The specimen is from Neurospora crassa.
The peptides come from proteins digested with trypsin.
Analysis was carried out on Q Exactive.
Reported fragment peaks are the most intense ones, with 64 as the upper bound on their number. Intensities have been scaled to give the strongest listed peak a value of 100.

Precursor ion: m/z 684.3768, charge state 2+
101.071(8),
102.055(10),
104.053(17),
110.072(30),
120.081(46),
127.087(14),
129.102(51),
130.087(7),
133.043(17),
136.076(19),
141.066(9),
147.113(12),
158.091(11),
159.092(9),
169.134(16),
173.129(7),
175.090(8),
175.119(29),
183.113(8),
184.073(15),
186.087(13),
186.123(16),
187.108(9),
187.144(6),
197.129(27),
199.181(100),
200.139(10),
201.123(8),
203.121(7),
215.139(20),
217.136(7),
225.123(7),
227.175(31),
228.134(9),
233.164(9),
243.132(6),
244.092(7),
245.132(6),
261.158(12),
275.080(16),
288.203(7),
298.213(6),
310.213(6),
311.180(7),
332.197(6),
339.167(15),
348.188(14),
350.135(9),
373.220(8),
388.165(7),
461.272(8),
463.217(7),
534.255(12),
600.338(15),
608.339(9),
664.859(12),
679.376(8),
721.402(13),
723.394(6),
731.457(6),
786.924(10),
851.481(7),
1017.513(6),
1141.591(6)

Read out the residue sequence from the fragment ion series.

The neutral mass calculated from the precursor m/z 684.3768 and charge 2+ is 1366.739 Da.

From a start of water plus a proton (19.018), the y ions read from the C-terminal end:
y1 147.113: +128.095 = K
y2 261.158: +114.045 = N
y3 348.188: +87.030 = S
y4 461.272: +113.084 = L/I
y5 608.339: +147.067 = F
y6 679.376: +71.037 = A
y(n) 1141.591: +462.215 = residues not identified by this step
Between the last y ion and the whole peptide (MH+): 226.16 = a gap consistent with L/I + L/I

These steps get as far as (226.16 Da)(462.215 Da)AFLSNK, leaving the gaps open. Leu and Ile weigh the same, so both are written L.

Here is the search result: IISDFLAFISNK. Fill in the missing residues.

II weighs 226.168, for the gap of 226.16.
SDFL weighs 462.211, for the gap of 462.215.
Total: 1366.750 Da calculated, 1366.739 Da from the precursor.

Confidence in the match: 90%
What each peak is:
120.081: immonium F
129.102: y1-H2O+
130.087: y1-NH3+
147.113: y1+
199.181: a2+
227.175: b2+
261.158: y2+
332.197: FLA internal
348.188: y3+
350.135: SDF internal
461.272: y4+
463.217: ISDF internal
608.339: y5+
679.376: y6+
1141.591: y10+